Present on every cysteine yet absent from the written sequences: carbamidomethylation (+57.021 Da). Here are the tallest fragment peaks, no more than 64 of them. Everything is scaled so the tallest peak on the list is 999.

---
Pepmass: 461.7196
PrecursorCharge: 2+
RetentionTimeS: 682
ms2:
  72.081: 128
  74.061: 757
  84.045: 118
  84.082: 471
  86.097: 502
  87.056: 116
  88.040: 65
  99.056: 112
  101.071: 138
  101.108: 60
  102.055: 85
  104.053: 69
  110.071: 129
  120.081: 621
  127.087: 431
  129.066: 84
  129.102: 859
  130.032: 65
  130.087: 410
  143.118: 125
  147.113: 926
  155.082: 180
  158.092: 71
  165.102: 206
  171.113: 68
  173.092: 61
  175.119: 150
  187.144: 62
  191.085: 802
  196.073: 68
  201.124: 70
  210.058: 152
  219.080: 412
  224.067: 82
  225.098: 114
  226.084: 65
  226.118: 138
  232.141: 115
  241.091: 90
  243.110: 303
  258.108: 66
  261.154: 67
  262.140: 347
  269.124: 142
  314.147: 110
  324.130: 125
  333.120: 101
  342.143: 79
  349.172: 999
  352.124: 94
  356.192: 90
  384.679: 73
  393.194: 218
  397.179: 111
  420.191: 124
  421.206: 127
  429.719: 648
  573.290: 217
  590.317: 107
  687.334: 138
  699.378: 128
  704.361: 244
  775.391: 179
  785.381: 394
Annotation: 147.113 is y1+ +K; 262.140 is y2+ +D; 349.172 is y3+ +S; 590.317 is y5+ +QI; 704.361 is y6+ +N; 775.391 is y7+ +A; 219.080 is b2+ +M[Oxidation]A; 333.120 is b3+ +N; 129.102 is y1-H2O+; 130.087 is y1-NH3+; 573.290 is y5-NH3+; 687.334 is y6-NH3+; 155.082 is b2-CH4SO+; 269.124 is b3-CH4SO+; 191.085 is a2+; 429.719 is p-CH4SO++; 314.147 is internal-ANQ; 356.192 is internal-NQI; 84.045 is Q-NH3 immonium; 84.082 is K-NH3 immonium; 86.097 is L/I immonium; 87.056 is N immonium; 88.040 is D immonium; 101.071 is Q immonium; 101.108 is K immonium; 104.053 is M immonium
Best candidate: M[Oxidation]ANQISDK
Est. probability: 99%
PTMs: oxidation on M1
Elemental formula: C36H63N11O15S
Theoretical neutral mass: 921.4226 Da
Protein's organism: Caenorhabditis elegans
Residues whose order the peaks leave open: Q4-I5

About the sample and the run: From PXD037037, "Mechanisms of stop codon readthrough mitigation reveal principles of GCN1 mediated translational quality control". Organisms in this study: Caenorhabditis elegans and Homo sapiens. The peptides result from digestion with trypsin. Tandem mass spectra were obtained on Q Exactive HF by means of HCD fragmentation.